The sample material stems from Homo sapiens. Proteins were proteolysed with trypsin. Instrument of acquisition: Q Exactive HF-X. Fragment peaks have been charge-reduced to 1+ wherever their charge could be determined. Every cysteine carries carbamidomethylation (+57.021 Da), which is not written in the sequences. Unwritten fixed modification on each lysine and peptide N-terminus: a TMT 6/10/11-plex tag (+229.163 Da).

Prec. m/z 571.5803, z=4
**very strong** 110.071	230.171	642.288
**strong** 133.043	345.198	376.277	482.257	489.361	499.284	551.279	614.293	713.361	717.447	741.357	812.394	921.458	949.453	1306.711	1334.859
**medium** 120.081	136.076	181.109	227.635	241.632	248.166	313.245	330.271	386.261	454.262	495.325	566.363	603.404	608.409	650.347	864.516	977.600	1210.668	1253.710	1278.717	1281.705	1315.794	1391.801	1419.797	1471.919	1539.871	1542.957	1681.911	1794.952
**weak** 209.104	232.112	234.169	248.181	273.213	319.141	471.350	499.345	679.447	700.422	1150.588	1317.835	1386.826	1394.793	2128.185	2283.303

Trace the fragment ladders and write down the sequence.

The uncharged mass of the precursor at m/z 571.5803 (4+) is 2282.292 Da.

y fragments, read from the C-terminus, starting with one water and one proton (19.018):
y1 376.277: +357.259 = K(+229.16)
y2 489.361: +113.084 = L/I
y3 603.404: +114.043 = N
y4 717.447: +114.043 = N
y5 864.516: +147.069 = F
y6 977.600: +113.084 = L/I
y7 1334.859: +357.259 = K(+229.16)
y8 1471.919: +137.060 = H
y9 1542.957: +71.038 = A
What is left from the last y ion to MH+: 740.34 = a gap of unknown composition

Starting from a proton (1.007), the b series reads from the N-terminus:
b1 345.198: +344.191 = D with the terminal +229.16
b2 482.257: +137.059 = H
b3 642.288: +160.031 = C(+57.02)
b4 741.357: +99.069 = V
b5 812.394: +71.037 = A
b6 949.453: +137.059 = H
b7 1306.711: +357.258 = K(+229.16)
b8 1419.797: +113.086 = L/I
b ion 1794.952: +375.155 = a gap of unknown composition
Last b ion to whole peptide (MH+, less water): 470.34 = a gap that could be K(+229.16) + L/I

So the match is DHCVAHKLFNNLK, and its mass works out to 2282.293 Da. Telling L from I takes more than these masses.

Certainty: 99%
Fragment ions: y1 376.277 | y2 489.361 | y3 603.404 | y4 717.447 | y5 864.516 | y6 977.600 | y7 1334.859 | y8 1471.919 | y9 1542.957 | b1 345.198 | b2 482.257 | b2^2 241.632 | b3 642.288 | b4 741.357 | b5 812.394 | b6 949.453 | b7 1306.711 | b8 1419.797 | b11 1794.952 | y2-H2O 471.350 | y4-NH3 700.422 | y7-NH3 1317.835 | a2 454.262 | a3 614.293 | a4 713.361 | a6 921.458 | a7 1278.717 | a8 1391.801 | precursor 2283.303 | internal AH-CO 181.109 | internal AH 209.104 | internal HK 495.325 | internal AHK 566.363 | internal HKL 608.409 | internal AHKL 679.447 | imm. H 110.071 | imm. F 120.081 | imm. C(cam) 133.043 | intact tag 230.171